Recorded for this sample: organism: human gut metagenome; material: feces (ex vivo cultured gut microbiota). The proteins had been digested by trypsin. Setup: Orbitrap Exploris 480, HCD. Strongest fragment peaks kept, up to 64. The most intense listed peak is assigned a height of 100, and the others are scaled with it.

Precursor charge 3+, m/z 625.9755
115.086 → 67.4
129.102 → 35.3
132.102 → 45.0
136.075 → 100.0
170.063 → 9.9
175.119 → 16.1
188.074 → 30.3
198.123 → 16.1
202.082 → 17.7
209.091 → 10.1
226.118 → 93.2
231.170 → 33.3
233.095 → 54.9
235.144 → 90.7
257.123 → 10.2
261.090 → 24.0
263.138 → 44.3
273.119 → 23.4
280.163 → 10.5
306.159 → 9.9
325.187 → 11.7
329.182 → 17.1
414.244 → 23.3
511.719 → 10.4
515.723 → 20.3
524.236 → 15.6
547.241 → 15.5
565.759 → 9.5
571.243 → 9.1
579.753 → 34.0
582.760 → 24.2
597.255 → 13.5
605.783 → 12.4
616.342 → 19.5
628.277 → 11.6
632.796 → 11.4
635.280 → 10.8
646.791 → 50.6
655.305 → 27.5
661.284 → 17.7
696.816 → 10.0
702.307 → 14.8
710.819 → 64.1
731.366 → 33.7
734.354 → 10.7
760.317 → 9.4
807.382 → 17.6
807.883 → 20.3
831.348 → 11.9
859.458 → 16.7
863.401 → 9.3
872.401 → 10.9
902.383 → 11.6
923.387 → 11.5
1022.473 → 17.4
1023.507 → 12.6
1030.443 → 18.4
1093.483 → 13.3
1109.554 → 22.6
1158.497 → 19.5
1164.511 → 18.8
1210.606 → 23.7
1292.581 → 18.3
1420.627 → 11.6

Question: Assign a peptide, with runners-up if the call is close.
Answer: VYAGNEHNHAAQQPQVL
Posterior probability: 0.99

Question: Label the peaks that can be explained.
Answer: 132.102: y1+; 136.075: imm. Y; 231.170: y2+; 235.144: a2+; 263.138: b2+; 325.187: int PQV; 511.719: b9++; 547.241: b10++; 582.760: b11++; 646.791: b12++; 702.307: b13-NH3++; 710.819: b13++; 734.354: y13-H2O++; 807.382: y15++; 807.883: y15++ iso1; 1093.483: b10+; 1164.511: b11+; 1292.581: b12+; 1420.627: b13+

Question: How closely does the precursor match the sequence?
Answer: The computed m/z is 625.9747; the error is therefore +1.2 ppm.

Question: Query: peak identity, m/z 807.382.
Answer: The m/z 807.382 peak is y15++, meaning the last 15 residues (AGNEHNHAAQQPQVL), charge 2+.

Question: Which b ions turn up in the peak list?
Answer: b2, b9, b10, b11, b12 and b13.